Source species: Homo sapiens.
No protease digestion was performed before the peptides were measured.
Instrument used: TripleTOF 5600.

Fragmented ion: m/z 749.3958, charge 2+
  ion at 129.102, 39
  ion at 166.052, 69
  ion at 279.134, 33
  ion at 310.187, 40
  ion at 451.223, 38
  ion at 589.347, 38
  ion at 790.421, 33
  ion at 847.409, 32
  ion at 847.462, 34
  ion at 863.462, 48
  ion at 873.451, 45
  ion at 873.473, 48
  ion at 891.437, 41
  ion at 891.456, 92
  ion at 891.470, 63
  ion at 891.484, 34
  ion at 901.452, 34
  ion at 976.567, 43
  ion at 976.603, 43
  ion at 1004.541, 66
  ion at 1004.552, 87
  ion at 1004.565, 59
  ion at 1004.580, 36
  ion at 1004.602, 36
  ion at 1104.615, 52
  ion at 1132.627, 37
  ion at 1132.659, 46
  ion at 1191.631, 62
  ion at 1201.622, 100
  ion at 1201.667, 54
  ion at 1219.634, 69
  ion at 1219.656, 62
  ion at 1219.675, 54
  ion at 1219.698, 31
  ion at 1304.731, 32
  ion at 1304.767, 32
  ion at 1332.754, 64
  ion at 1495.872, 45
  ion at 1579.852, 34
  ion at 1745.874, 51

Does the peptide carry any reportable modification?
Yes, oxidation on M13.

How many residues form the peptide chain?
13 residues.

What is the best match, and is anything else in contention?
RAVVYSNTIQSIM[Oxidation]
Chance of being right: 99%

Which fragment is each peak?
166.052: y1, 279.134: y2, 310.187: b3-NH3, 589.347: b5, 790.421: b7, 863.462: a8, 873.451: b8-H2O, 891.437: y8-H2O, 891.470: b8, 976.567: a9, 1004.552: b9, 1104.615: a10, 1132.627: b10, 1201.622: b11-H2O, 1219.634: b11, 1304.731: a12, 1332.754: b12

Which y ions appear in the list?
y1 and y2.

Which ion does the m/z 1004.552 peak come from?
The peak at m/z 1004.552 comes from b9, that is, the first 9 residues (RAVVYSNTI), charge 1+.

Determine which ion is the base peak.
m/z 1201.622 represents b11-H2O, namely the first 11 residues (RAVVYSNTIQS), charge 1+ after loss of water.